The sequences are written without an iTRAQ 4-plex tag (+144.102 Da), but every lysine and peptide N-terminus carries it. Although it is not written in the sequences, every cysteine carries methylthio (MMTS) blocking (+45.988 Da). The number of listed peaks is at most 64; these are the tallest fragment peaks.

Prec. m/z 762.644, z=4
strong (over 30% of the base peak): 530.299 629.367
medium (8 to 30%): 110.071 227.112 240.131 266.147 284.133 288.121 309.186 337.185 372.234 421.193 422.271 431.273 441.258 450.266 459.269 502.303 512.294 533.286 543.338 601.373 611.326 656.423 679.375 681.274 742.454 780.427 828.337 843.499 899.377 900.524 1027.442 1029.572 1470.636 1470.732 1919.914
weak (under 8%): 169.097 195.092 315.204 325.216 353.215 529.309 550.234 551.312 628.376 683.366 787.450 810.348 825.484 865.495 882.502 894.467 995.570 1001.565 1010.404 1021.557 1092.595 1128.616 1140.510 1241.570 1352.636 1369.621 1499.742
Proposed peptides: {"GIGSAVITGEVPPAAITQTLQAFMEHGHA": 0.99}
Chemical formula: C132[13C]3H215N36[15N]O41S | Theoretical neutral mass: 3046.5668 Da | Share of listed intensity explained: 75% | Protein match: 3-dehydroquinate synthase (aroB, B5EP40) | Location: 336-364 | Organism: Acidithiobacillus ferrooxidans | Observed mass: 3046.547 Da | Order taken from the database: G1-G3, P12-T17, H28-A29
Assignments:
- 110.071: immonium H
- 169.097: internal PA
- 227.112: y2
- 240.131: internal PAA
- 266.147: internal PPA
- 284.133: y3
- 337.185: internal PPAA
- 353.215: internal PAAI
- 372.234: b3
- 421.193: y4
- 431.273: a4
- 441.258: b4-H2O
- 450.266: internal PPAAI
- 459.269: b4
- 512.294: b5-H2O
- 530.299: b5
- 550.234: y5
- 551.312: internal PPAAIT
- 601.373: a6
- 629.367: b6
- 681.274: y6
- 742.454: b7
- 810.348: y7-H2O
- 825.484: b8-H2O
- 828.337: y7
- 843.499: b8
- 882.502: b9-H2O
- 899.377: y8
- 900.524: b9
- 1001.565: a10
- 1010.404: y9-NH3
- 1027.442: y9
- 1029.572: b10
- 1128.616: b11
- 1140.510: y10
- 1241.570: y11
- 1369.621: y12
- 1470.732: b28-H2O++
- 1919.914: y18

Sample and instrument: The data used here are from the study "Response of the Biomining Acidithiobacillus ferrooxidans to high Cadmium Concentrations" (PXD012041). The sample was taken from Acidithiobacillus ferrooxidans ATCC 53993. Recorded for this sample: strain: ATCC 53993; material: cells; itraq mix: control (114), adapted to 100 mM CdSO4 (115), 60 min shock in 75 mM CdSO4 (116). Enzyme used for proteolysis: trypsin. Which instrument? TripleTOF 5600.